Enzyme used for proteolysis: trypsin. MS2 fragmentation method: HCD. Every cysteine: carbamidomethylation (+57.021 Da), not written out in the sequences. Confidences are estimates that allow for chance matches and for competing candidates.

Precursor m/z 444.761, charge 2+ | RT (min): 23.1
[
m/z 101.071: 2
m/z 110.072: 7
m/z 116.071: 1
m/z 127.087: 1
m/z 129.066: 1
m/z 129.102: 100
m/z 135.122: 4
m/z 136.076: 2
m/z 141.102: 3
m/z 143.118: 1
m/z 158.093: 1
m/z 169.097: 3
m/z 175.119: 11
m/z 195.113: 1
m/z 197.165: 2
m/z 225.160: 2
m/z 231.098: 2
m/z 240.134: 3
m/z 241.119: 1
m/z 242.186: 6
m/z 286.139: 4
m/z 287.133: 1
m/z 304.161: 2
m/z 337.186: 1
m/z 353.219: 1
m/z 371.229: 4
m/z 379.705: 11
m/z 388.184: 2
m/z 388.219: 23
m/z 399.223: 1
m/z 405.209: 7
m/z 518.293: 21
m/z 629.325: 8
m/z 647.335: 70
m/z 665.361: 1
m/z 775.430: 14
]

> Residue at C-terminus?
Arginine (R).

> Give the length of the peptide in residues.
7 residues in total.

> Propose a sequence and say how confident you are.
IKELTER (prob. 0.90)

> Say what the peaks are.
| m/z | ion |
|---|---|
| 158.093 | y1-NH3 |
| 175.119 | y1 |
| 225.160 | b2-NH3 |
| 231.098 | int. TE |
| 242.186 | b2 |
| 287.133 | y2-NH3 |
| 304.161 | y2 |
| 353.219 | b3-H2O |
| 371.229 | b3 |
| 379.705 | y6-NH3++ |
| 388.184 | y3-NH3 |
| 388.219 | y6++ |
| 405.209 | y3 |
| 518.293 | y4 |
| 629.325 | y5-H2O |
| 647.335 | y5 |
| 775.430 | y6 |

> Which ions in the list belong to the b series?
b2 and b3.